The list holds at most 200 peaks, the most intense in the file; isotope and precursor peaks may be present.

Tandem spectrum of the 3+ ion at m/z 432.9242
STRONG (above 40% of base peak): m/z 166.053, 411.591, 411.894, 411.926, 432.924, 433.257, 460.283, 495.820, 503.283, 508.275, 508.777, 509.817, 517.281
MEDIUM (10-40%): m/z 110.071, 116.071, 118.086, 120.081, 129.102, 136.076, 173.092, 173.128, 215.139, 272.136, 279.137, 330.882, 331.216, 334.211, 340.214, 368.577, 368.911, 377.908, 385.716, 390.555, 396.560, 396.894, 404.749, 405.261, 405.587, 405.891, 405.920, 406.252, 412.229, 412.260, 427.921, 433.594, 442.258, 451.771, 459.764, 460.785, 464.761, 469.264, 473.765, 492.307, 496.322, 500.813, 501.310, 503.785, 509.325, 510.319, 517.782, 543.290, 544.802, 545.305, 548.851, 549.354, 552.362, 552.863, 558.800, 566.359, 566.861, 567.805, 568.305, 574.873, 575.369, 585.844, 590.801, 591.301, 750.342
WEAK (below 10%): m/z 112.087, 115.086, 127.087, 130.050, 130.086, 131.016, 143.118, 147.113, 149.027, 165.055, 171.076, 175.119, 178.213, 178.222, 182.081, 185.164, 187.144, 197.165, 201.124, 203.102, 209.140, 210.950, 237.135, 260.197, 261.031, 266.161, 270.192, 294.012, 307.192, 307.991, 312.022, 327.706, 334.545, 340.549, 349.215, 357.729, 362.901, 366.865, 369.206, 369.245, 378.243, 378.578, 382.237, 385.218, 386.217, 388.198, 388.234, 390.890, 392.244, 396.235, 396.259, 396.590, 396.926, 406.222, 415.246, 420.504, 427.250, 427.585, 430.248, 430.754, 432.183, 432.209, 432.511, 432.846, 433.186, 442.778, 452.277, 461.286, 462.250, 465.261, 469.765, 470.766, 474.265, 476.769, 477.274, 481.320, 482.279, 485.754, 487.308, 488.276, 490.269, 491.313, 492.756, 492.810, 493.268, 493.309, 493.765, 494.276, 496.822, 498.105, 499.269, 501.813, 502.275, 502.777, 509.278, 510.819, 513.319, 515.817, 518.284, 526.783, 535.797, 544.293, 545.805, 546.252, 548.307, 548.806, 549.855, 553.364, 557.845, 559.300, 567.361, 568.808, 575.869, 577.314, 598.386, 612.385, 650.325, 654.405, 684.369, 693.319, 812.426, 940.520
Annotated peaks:
166.05  y1 +M(+15.99)
279.14  y2 +L
513.32  y8^2+
272.14  b2 +RD
385.22  b3 +L
654.41  b5 +LR
327.71  b5^2+
396.24  b6^2+ +H
460.28  b7^2+ +K
509.82  b8^2+ +V
566.36  b9^2+ +L
215.14  y2-64
481.32  y8-64^2+
451.77  b7-17^2+
500.81  b8-18^2+
557.85  b9-17^2+
411.59  p-64^3+
427.25  p-17^3+
432.92  p^3+
110.07  H immonium
112.09  R-17 immonium
411.93  p-64^3+ isotope
412.26  p-64^3+ 2nd isotope
427.59  p-17^3+ isotope
433.26  p^3+ isotope
433.59  p^3+ 2nd isotope
460.79  b7^2+ isotope
461.29  b7^2+ 2nd isotope
501.31  b8-18^2+ isotope
501.81  b8-18^2+ 2nd isotope
510.32  b8^2+ isotope
510.82  b8^2+ 2nd isotope
566.86  b9^2+ isotope
567.36  b9^2+ 2nd isotope
Top candidate: RDLLRHKVLM(+15.99)
Estimated probability: 99%
Modifications: oxidation on M10
Chemical formula: C56H101N19O14S
Calculated monoisotopic mass: 1295.7496 Da
Share of listed intensity explained: 29%
Backbone bonds with an ion: 7 of 9
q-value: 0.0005
From protein: Phospholipase D2 (PLD2, O14939)
Position in protein: 112-121
Organism: Homo sapiens
Measured neutral mass: 1295.751 Da

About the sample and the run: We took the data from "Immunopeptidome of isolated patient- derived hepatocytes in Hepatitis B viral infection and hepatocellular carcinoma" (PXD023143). The sample originates from Homo sapiens. Sample conditions: extract: HLA-I bound peptides (immunoprecipitation). Proteolytic digestion was not part of the sample preparation. Note that the data were acquired on Orbitrap Fusion Lumos with HCD fragmentation.